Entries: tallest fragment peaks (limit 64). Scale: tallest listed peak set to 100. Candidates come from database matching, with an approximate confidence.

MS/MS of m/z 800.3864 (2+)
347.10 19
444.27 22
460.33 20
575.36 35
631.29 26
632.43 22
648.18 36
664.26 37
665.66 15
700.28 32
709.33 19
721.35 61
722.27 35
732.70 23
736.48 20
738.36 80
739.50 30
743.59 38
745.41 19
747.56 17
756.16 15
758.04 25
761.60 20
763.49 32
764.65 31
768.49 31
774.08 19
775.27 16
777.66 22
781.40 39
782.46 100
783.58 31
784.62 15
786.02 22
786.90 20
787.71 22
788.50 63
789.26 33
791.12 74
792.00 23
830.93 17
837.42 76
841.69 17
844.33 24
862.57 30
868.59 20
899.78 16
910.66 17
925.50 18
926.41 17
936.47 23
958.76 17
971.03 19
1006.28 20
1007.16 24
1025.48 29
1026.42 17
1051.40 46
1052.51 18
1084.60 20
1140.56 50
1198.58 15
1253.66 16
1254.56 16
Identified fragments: 347.10 (y3 +N[Deamidated]GR) | 460.33 (y4 +I) | 575.36 (y5 +D) | 738.36 (y6 +Y) | 837.42 (y7 +V) | 936.47 (y8 +V) | 1051.40 (y9 +D) | 1198.58 (y10 +F) | 700.28 (y13 2+ +GSG) | 664.26 (b7) | 763.49 (b8 +V) | 862.57 (b9 +V) | 1025.48 (b10 +Y) | 1140.56 (b11 +D) | 1253.66 (b12 +I) | 721.35 (y6-NH3) | 745.41 (b8-H2O) | 791.12 (precursor-H2O 2+) | 722.27 (y6-NH3 13C) | 739.50 (y6 13C) | 1026.42 (b10 13C) | 1052.51 (y9 13C) | 1254.56 (b12 13C)
Leading candidate: LSGSGFDVVYDIN[Deamidated]GR, fairly confident
PTMs: deamidation on N13 | Precursor mass error: +0.4 ppm | Protein: NAD-dependent epimerase/dehydratase domain-containing protein (KP509_11G048000, A0A8T2TU57) | Residues: 146-160 | Species: Ceratopteris richardii

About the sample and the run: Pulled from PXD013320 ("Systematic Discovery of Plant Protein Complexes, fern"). The sample under study is from Ceratopteris richardii. Experimental condition: run type: fraction series; material: frond extract; extract: native extract, size exclusion chromatography. Protease used: trypsin. These spectra were measured on Orbitrap Fusion. Expect fragment mass errors of up to 0.5 m/z.